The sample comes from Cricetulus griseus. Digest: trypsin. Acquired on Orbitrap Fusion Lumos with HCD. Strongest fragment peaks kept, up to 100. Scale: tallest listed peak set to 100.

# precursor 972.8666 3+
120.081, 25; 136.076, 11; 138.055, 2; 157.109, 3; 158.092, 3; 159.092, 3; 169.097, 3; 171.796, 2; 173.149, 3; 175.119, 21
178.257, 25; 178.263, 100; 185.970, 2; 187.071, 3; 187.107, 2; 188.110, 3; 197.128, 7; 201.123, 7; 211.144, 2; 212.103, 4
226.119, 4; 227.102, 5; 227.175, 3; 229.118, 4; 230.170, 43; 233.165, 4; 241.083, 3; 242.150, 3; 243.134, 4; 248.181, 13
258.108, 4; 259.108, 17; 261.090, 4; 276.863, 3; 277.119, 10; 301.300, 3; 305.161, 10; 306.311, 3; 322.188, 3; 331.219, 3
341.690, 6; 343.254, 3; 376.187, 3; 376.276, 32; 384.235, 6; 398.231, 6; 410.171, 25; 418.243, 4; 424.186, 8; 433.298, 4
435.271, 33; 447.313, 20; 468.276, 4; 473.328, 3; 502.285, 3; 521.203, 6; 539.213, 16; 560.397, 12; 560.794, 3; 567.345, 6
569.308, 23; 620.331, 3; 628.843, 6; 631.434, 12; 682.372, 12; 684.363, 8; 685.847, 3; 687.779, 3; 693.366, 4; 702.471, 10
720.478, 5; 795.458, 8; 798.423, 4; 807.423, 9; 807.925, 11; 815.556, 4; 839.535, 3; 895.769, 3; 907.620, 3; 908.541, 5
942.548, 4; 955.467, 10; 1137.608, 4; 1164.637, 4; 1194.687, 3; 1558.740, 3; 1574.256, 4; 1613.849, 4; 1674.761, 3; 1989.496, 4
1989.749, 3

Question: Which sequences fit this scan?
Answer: (tmt)-THVDILNDFTLDVMEELAALAK(tmt) (confidence 99%)

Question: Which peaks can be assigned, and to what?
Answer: 376.276 y1, 447.313 y2, 560.397 y3, 631.434 y4, 702.471 y5, 815.556 y6, 331.219 b1, 468.276 b2, 567.345 b3, 682.372 b4, 341.690 b4(2+), 795.458 b5, 398.231 b5(2+), 908.541 b6, 1137.608 b8, 569.308 b8(2+), 693.366 b10(2+), 1613.849 b12, 807.423 b12(2+), 560.794 b8-NH3(2+), 684.363 b10-H2O(2+), 798.423 b12-H2O(2+), 120.081 F immonium, 230.170 tag ion, 807.925 b12(2+) M+1

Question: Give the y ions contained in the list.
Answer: y1, y2, y3, y4, y5 and y6.

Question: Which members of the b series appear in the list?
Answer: b1, b2, b3, b4, b5, b6, b8, b10 and b12.

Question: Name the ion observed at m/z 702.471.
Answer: That peak, m/z 702.471, is y5: the last 5 residues (AALAK), charge 1+.